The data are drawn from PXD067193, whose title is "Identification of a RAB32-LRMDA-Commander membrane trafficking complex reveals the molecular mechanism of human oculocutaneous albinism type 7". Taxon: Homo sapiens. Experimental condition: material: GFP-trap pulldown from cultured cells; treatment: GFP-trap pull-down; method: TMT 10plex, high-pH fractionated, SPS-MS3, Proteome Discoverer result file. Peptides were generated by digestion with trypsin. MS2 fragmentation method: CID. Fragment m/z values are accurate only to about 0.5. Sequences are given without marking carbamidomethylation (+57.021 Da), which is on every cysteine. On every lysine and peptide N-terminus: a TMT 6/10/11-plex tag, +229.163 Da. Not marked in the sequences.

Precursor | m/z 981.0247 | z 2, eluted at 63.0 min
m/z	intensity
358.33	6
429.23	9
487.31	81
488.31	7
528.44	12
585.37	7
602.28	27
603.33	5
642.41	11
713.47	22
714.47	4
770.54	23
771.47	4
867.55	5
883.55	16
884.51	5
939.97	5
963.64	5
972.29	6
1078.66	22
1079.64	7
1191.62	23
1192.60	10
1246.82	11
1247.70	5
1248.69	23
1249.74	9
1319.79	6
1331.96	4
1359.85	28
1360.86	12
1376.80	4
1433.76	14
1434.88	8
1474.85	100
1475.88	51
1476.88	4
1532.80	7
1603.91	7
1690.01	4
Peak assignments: 358.33 [b1], 429.23 [b2], 487.31 [y5], 488.31 [y5 isotope], 528.44 [b3], 585.37 [b4], 602.28 [y6], 603.33 [y6 isotope], 642.41 [b5], 713.47 [b6], 714.47 [b6 isotope], 770.54 [b7], 771.47 [b7 isotope], 867.55 [b8], 883.55 [y9], 884.51 [y9 isotope], 972.29 [p-H2O 2+], 1078.66 [b10], 1079.64 [b10 isotope], 1191.62 [y12], 1192.60 [y12 isotope], 1246.82 [b12], 1247.70 [b12 isotope], 1248.69 [y13], 1249.74 [y13 isotope], 1319.79 [y14], 1331.96 [a13], 1359.85 [b13], 1360.86 [b13 isotope], 1376.80 [y15], 1433.76 [y16], 1434.88 [y16 isotope], 1474.85 [b14], 1475.88 [b14 isotope], 1532.80 [y17], 1603.91 [y18], 1690.01 [b17]
Putative peptide: QAVGGAGPPNPAIN[Deamidated]GSAPR (highly likely)
Modified residues: deamidation on N14; Chemical formula: C81[13C]4H138N25[15N]O27; Theoretical neutral mass: 1960.0329 Da; Mass error: +1.0 ppm; Explained intensity: 98%; Bonds covered: 13 of 18; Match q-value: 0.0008; From protein: SHC-transforming protein 1 (SHC1, P29353); Organism: Homo sapiens; Residues whose order the peaks leave open: P9-N10, P11-A12, G15-A17, P18-R19